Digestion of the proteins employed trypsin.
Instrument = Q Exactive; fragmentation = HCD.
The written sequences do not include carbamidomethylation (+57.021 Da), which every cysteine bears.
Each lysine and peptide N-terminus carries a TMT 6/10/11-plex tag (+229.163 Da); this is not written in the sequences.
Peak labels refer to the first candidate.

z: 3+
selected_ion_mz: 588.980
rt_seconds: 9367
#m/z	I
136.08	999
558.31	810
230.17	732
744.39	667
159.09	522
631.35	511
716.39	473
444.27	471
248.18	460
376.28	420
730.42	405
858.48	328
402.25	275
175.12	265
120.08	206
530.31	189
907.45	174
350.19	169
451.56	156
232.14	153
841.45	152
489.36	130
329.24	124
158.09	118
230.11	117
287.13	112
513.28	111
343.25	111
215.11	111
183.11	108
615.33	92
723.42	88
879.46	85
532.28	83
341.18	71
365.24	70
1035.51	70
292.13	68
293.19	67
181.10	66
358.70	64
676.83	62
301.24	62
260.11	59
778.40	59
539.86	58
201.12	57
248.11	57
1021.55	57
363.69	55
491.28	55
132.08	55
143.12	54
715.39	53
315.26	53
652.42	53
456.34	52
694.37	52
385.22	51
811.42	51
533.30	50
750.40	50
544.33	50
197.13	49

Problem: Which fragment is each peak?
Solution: [(136.08, "immonium Y"), (558.31, "b3"), (230.17, "whole tag"), (744.39, "b4"), (159.09, "immonium W"), (631.35, "y6"), (716.39, "a4"), (444.27, "b2"), (730.42, "y7"), (858.48, "y8"), (402.25, "y4"), (175.12, "y1"), (530.31, "y5"), (907.45, "b5"), (232.14, "y2"), (841.45, "y8-NH3"), (329.24, "b1"), (158.09, "y1-NH3"), (230.11, "internal TQ"), (287.13, "internal TQG"), (513.28, "y5-NH3"), (215.11, "y2-NH3"), (183.11, "internal VT-H2O"), (879.46, "a5"), (1035.51, "b6"), (292.13, "internal YQ"), (301.24, "a1"), (201.12, "internal VT"), (1021.55, "y9"), (385.22, "y4-NH3")]

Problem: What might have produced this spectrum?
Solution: VDNWYQVTQGIGR
Conf.: 0.99